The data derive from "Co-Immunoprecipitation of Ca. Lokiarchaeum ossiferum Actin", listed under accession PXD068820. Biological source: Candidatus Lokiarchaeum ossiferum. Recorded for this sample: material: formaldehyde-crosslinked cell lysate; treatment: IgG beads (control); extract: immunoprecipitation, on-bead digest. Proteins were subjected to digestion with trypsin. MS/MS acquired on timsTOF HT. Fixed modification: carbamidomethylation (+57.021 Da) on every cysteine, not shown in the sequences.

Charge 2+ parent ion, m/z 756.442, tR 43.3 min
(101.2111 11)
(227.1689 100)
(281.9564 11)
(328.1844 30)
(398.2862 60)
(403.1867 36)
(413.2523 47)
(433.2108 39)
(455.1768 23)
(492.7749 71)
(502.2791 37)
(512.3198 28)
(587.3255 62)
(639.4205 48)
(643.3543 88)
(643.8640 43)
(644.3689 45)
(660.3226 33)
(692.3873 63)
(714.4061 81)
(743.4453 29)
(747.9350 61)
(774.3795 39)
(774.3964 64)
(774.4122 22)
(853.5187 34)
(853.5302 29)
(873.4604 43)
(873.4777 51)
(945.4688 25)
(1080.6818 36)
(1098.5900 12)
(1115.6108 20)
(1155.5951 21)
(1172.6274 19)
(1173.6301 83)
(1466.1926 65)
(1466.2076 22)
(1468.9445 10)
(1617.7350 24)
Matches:
1. ILLGNKVDLIEER (confident, 99%)
Molecular formula: C67H118N18O21
Calculated monoisotopic mass: 1510.8719 Da
Matched intensity: 36%
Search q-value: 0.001
From protein: GTP-binding protein (NEF87_004027, A0ABY6HY04)
Position in protein: 118-130
Species: Candidatus Lokiarchaeum
Neutral mass: 1510.869 Da
Ion assignments:
(101.2111 11) = unassigned
(227.1689 100) = unassigned
(281.9564 11) = unassigned
(328.1844 30) = int(VDL)
(398.2862 60) = unassigned
(403.1867 36) = unassigned
(413.2523 47) = int(LGNK)
(433.2108 39) = y3
(455.1768 23) = unassigned
(492.7749 71) = y8-NH3++
(502.2791 37) = unassigned
(512.3198 28) = unassigned
(587.3255 62) = unassigned
(639.4205 48) = b6
(643.3543 88) = y11++
(643.8640 43) = unassigned
(644.3689 45) = unassigned
(660.3226 33) = unassigned
(692.3873 63) = unassigned
(714.4061 81) = unassigned
(743.4453 29) = unassigned
(747.9350 61) = precursor-NH3++
(774.3795 39) = unassigned
(774.3964 64) = y6
(774.4122 22) = unassigned
(853.5187 34) = b8
(853.5302 29) = unassigned
(873.4604 43) = y7
(873.4777 51) = unassigned
(945.4688 25) = unassigned
(1080.6818 36) = unassigned
(1098.5900 12) = y9-NH3
(1115.6108 20) = y9
(1155.5951 21) = y10-NH3
(1172.6274 19) = y10
(1173.6301 83) = unassigned
(1466.1926 65) = unassigned
(1466.2076 22) = unassigned
(1468.9445 10) = unassigned
(1617.7350 24) = unassigned